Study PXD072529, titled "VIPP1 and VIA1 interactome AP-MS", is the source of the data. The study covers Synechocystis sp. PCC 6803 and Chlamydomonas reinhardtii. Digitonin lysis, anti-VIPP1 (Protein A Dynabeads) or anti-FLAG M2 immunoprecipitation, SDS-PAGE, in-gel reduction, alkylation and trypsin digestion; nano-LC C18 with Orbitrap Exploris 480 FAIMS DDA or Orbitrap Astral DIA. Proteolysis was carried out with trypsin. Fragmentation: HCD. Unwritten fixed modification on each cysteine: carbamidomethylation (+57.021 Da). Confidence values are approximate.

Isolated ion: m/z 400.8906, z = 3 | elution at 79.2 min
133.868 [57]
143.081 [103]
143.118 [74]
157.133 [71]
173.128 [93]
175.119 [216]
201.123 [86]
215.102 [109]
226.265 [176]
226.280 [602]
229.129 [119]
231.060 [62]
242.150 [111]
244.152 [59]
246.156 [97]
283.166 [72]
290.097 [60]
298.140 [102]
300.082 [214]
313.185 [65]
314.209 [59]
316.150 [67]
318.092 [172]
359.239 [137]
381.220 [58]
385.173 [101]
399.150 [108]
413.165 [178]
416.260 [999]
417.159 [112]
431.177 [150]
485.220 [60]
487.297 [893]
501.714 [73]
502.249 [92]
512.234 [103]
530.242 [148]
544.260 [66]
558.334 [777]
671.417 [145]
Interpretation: VDDSLLAAGLAR
ID confidence: 99%
Also possible: none found
Molecular formula: C51H89N15O18
Precursor error: -0.9 ppm
Intensity explained: 77%
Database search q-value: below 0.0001
Fragment matches:
133.868 [57] "unknown"
143.081 [103] "internal AA"
143.118 [74] "unknown"
157.133 [71] "unknown"
173.128 [93] "internal SL-CO"
175.119 [216] "y1+"
201.123 [86] "internal SL"
215.102 [109] "b2+"
226.265 [176] "unknown"
226.280 [602] "unknown"
229.129 [119] "y2-NH3+"
231.060 [62] "internal DD"
242.150 [111] "internal AGL"
244.152 [59] "y5++"
246.156 [97] "y2+"
283.166 [72] "unknown"
290.097 [60] "unknown"
298.140 [102] "internal DSL-H2O"
300.082 [214] "internal DDS-H2O"
313.185 [65] "internal LAAG"
314.209 [59] "internal SLL"
316.150 [67] "internal DSL"
318.092 [172] "internal DDS"
359.239 [137] "y3+"
381.220 [58] "unknown"
385.173 [101] "unknown"
399.150 [108] "b4-H2O+"
413.165 [178] "unknown"
416.260 [999] "y4+"
417.159 [112] "b4+"
431.177 [150] "internal DDSL"
485.220 [60] "unknown"
487.297 [893] "y5+"
501.714 [73] "unknown"
502.249 [92] "a5+"
512.234 [103] "b5-H2O+"
530.242 [148] "b5+"
544.260 [66] "unknown"
558.334 [777] "y6+"
671.417 [145] "y7+"